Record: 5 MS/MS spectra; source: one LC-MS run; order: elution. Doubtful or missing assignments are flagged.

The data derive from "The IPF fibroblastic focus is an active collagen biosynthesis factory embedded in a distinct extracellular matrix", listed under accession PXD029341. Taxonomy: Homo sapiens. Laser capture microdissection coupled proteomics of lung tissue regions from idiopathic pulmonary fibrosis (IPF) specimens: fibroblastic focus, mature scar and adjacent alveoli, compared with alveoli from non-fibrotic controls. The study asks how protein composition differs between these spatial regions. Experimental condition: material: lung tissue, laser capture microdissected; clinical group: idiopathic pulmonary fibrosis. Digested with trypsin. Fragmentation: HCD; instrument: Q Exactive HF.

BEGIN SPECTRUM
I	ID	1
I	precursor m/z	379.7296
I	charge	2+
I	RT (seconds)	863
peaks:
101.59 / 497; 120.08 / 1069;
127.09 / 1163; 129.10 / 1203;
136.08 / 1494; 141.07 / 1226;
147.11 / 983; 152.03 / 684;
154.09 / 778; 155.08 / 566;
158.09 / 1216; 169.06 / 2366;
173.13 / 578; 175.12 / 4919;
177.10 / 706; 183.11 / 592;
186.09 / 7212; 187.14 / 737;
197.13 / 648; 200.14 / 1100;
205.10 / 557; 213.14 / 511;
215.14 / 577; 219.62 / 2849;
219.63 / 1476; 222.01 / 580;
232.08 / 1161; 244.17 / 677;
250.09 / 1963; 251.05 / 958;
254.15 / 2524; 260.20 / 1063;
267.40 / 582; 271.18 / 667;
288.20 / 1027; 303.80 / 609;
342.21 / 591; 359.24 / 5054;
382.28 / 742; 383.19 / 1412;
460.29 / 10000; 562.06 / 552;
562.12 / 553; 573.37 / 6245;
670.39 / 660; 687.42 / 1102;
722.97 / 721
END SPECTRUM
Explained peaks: 175.12 y1, 288.20 y2, 359.24 y3, 460.29 y4, 573.37 y5, 687.42 y6, 186.09 b2, 342.21 y3-NH3, 670.39 y6-NH3, 169.06 b2-NH3, 383.19 b4-NH3, 158.09 a2, 271.18 a3, 187.14 internal IT-CO, 197.13 internal IT-H2O, 215.14 internal IT
Peptide: ANITAIR [0.98]
Molecular formula: C32H59N11O10
Precursor mass error: +0.0 ppm
Share of listed intensity explained: 59%
Precursor neutral mass: 757.445 Da

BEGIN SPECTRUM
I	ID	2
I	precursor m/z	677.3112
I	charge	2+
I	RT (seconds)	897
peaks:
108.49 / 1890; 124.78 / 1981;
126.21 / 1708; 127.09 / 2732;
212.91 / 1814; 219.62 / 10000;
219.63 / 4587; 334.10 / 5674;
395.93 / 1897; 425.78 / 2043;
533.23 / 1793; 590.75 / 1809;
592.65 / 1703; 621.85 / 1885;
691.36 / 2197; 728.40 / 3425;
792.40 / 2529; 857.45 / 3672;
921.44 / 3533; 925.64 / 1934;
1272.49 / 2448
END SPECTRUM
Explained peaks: 691.36 y5, 792.40 y6, 921.44 y7, 334.10 b3, 857.45 y7-CH4SO
Peptide: ADM[Oxidation]VETQQLM[Oxidation]R [0.90]
Molecular formula: C53H92N16O21S2
Precursor mass error: +1.0 ppm
Share of listed intensity explained: 29%
Protein: EH domain-containing protein 2 (EHD2, Q9NZN4)
Protein's organism: Homo sapiens
Precursor neutral mass: 1352.608 Da

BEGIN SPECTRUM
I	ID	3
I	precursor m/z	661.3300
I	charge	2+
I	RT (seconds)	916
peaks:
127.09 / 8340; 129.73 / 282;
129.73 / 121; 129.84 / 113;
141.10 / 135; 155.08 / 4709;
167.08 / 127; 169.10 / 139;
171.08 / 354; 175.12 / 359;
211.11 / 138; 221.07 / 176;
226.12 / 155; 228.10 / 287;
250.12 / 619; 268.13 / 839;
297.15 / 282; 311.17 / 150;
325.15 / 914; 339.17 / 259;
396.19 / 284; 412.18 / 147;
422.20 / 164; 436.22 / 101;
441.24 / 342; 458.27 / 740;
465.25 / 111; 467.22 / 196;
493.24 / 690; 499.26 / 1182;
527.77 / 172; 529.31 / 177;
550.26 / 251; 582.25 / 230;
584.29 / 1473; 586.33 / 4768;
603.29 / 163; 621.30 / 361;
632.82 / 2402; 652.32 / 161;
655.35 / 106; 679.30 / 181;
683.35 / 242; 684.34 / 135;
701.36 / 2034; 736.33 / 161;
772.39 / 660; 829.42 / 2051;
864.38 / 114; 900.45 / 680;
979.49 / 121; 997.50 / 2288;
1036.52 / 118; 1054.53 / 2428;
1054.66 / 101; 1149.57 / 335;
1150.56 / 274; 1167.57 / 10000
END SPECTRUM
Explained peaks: none
Peptide: none found
Precursor neutral mass: 1320.645 Da

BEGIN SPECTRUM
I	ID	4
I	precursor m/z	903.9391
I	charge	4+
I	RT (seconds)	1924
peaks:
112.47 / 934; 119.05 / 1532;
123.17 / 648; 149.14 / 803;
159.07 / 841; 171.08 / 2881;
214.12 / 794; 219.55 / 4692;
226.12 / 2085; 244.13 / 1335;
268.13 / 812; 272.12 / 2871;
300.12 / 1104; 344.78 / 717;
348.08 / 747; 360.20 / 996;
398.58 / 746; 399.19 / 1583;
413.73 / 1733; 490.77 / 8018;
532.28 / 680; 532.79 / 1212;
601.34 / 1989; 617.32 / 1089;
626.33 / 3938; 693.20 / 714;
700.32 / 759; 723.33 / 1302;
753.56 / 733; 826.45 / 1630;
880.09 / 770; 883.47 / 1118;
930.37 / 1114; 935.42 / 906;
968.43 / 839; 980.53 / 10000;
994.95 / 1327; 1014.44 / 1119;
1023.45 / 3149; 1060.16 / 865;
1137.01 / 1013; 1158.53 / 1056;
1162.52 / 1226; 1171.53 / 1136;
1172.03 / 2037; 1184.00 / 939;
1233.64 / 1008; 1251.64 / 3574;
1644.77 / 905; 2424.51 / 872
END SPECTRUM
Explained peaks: none
Peptide: no reliable match
Precursor neutral mass: 3611.727 Da

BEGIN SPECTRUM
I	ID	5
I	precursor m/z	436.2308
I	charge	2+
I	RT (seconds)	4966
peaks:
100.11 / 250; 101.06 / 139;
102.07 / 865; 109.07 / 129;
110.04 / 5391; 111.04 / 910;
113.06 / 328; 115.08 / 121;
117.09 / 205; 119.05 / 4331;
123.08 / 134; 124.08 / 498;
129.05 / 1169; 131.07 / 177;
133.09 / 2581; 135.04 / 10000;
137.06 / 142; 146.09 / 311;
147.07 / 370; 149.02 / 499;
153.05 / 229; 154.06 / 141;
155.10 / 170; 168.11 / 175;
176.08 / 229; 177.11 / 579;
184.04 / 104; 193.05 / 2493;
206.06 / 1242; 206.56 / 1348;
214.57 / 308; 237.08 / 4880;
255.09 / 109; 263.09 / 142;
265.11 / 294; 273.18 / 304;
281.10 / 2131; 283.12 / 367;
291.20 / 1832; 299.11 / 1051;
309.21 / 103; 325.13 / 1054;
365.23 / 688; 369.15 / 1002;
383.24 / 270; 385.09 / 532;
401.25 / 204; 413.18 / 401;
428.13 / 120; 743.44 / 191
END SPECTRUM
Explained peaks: none
Peptide: not identified
Precursor neutral mass: 870.447 Da